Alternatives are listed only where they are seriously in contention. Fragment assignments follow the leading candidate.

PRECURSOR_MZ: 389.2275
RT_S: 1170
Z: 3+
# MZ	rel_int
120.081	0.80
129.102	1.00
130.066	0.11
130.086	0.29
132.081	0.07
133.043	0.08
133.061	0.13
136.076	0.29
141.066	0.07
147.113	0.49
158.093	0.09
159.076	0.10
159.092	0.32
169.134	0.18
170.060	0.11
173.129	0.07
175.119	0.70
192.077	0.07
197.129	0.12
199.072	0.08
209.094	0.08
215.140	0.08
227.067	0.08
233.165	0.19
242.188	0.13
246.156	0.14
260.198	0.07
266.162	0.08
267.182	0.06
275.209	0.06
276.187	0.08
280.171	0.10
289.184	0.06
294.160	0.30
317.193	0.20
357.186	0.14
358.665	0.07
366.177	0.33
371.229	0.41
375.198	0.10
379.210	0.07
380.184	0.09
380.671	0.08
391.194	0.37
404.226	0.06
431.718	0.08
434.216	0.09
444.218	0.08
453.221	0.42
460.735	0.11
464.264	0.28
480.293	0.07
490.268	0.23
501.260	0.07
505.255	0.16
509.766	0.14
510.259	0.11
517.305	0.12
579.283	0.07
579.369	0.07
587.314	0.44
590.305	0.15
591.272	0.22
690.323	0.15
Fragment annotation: 175.119 y1; 391.194 y3; 490.268 y4; 587.314 y5; 294.160 y5(2+); 266.162 b2; 480.293 b4; 579.369 b5; 158.093 y1-NH3
Best hit: KHLTVPVSER (confidence 99%)
PTMs: none
Molecular formula: C51H88N16O15
Monoisotopic mass: 1164.6615 Da
Mass error: -0.7 ppm
Share of listed intensity explained: 20%
Bond coverage: 6 of 9
Observed mass: 1164.661 Da
Cleavage: one end was not made by the enzyme
Residues whose order the peaks leave open: K1-H2, L3-T4, S8-E9

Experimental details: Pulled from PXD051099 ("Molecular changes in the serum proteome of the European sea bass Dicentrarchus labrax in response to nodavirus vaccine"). Sample: Dicentrarchus labrax. Recorded for this sample: material: blood serum. Digestion: trypsin. The peptides were measured on Orbitrap Exploris 480.